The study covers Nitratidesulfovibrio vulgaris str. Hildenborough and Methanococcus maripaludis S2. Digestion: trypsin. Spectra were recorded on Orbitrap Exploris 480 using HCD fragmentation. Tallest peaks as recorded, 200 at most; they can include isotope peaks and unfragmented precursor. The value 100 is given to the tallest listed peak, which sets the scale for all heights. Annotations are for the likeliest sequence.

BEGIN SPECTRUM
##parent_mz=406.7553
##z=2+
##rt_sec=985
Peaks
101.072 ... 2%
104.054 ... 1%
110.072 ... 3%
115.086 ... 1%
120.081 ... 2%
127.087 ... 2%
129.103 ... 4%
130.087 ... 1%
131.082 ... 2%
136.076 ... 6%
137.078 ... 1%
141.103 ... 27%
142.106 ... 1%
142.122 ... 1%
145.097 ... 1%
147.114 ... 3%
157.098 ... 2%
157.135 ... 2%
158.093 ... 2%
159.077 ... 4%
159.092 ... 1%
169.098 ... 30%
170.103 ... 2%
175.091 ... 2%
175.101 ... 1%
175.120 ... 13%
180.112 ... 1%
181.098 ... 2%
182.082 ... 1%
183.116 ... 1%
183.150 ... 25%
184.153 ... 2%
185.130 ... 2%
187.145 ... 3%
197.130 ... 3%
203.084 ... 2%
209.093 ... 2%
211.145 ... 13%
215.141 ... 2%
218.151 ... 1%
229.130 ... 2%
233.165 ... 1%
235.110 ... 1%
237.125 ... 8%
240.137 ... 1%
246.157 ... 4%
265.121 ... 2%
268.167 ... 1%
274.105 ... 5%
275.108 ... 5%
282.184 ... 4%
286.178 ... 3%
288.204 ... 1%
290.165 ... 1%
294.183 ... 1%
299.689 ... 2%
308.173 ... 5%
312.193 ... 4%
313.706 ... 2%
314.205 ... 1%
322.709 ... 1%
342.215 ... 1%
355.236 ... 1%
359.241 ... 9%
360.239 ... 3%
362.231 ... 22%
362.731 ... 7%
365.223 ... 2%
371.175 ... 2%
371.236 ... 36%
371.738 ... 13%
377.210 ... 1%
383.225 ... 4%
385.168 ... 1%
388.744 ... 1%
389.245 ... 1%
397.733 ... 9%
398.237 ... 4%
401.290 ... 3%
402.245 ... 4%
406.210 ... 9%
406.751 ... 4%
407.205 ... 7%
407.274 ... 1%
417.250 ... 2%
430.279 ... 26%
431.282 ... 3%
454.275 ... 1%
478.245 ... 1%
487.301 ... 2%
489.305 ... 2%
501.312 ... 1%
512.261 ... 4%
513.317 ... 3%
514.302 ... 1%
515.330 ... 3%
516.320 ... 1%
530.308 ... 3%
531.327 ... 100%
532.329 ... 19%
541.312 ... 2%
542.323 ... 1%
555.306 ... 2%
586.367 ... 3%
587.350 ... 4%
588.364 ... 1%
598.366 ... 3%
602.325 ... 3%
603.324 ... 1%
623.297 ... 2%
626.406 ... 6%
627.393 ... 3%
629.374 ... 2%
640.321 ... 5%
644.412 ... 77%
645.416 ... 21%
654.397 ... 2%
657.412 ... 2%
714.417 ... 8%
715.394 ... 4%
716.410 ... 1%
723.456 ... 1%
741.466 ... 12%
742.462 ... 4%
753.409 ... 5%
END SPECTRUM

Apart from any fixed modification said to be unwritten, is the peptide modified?
No reportable modification.

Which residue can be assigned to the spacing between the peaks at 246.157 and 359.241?
Gap 113.084: leucine or isoleucine (L/I), residue mass 113.084.

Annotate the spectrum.
175.120 [y1 +R], 246.157 [y2 +A], 359.241 [y3 +I], 430.279 [y4 +A], 531.327 [y5 +T], 644.412 [y6 +L], 322.709 [y6++], 741.466 [y7 +P], 371.236 [y7++], 169.098 [b2 +AP], 282.184 [b3 +L], 158.093 [y1-NH3], 229.130 [y2-NH3], 342.215 [y3-NH3], 513.317 [y5-H2O], 514.302 [y5-NH3], 626.406 [y6-H2O], 313.706 [y6-H2O++], 723.456 [y7-H2O], 362.231 [y7-H2O++], 365.223 [b4-H2O], 141.103 [a2], 157.135 [int(AI-CO)], 183.150 [int(PL-CO)], 185.130 [int(AI)], 187.145 [int(LT-CO)], 197.130 [int(LT-H2O)], 211.145 [int(PL)], 215.141 [int(LT)], 268.167 [int(LTA-H2O)], 286.178 [int(LTA)], 294.183 [int(PLT-H2O)], 312.193 [int(PLT)], 142.106 [a2 13C], 170.103 [b2 13C], 184.153 [int(PL-CO) 13C], 314.205 [y6-H2O++ 13C], 362.731 [y7-H2O++ 13C], 371.738 [y7++ 13C], 431.282 [y4 13C], 532.329 [y5 13C], 645.416 [y6 13C]

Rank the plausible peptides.
APLTAIAR
Match confidence: high, 99%

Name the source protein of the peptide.
Peptidase, M29 family (DVU_0759, Q72E20, Nitratidesulfovibrio vulgaris), residues 126 to 133.

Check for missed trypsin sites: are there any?
None were missed.

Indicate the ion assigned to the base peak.
It is y5 at m/z 531.327: the last 5 residues (TAIAR), charge 1+.

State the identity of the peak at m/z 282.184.
m/z 282.184, ion b3, the first 3 residues (APL), charge 1+.